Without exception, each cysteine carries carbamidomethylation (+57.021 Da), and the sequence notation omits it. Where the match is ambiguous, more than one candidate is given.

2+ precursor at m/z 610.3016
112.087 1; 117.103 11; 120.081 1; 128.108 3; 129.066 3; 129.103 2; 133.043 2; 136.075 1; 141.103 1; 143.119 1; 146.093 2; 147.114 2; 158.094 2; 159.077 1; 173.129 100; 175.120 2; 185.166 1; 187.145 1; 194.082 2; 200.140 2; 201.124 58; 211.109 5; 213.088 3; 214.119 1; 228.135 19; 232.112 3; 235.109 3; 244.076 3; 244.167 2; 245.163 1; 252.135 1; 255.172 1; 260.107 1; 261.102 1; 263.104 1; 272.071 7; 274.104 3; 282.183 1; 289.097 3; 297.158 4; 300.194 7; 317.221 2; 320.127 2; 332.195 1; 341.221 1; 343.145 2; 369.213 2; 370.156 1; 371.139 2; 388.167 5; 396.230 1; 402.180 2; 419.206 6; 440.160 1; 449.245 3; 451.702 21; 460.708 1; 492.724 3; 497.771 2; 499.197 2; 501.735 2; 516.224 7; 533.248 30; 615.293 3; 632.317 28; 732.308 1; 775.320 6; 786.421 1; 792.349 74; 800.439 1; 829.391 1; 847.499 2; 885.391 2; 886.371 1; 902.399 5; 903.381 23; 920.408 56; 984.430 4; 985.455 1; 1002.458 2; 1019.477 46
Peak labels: a2 = 173.129 | y6 = 792.349 | b2 = 201.124 | y7 = 920.408 | y8 = 1019.477 | y4 = 533.248 | y5 = 632.317 | y7-NH3 = 903.381 | y7-H2O^2+ = 451.702 | int. VQ = 228.135 | b3 = 300.194 | y4-NH3 = 516.224 | y3 = 419.206 | y6-NH3 = 775.320 | y7-H2O = 902.399 | y6-NH3^2+ = 388.167 | int. QC = 289.097 | int. CV-CO = 232.112 | y5-NH3 = 615.293 | y1-NH3 = 158.094 | y8-NH3 = 1002.458 | immonium C(cam) = 133.043 | int. VQ-CO = 200.140 | y1 = 175.120 | y3-NH3 = 402.180 | immonium F = 120.081 | int. CV = 260.107 | int. IVQ = 341.221 | immonium R-NH3 = 112.087 | y7^2+ = 460.708 | b3-H2O = 282.183 | int. VN = 214.119 | int. QC-CO = 261.102
Sequences that fit:
* SIVQCVND[Dehydrated]FR - 0.90
Modifications: dehydration on D8; Elemental formula: C52H82N16O16S; Monoisotopic mass: 1218.5815 Da; Share of listed intensity explained: 83%; Backbone bonds with an ion: 7 of 9; Protein's organism: Homo sapiens; Measured neutral mass: 1218.589 Da; Stretches of unproven order: S1-I2, D8-F9

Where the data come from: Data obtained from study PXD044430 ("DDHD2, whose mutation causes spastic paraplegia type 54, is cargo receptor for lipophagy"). Organism of origin: Homo sapiens. Recorded for this sample: strain: 293T; material: cell lysate; genotype: FLAG-DDHD2 overexpression; treatment: oleic acid; extract: anti-FLAG immunoprecipitation. Proteins were proteolysed with trypsin. Setup: Orbitrap Fusion Lumos, HCD.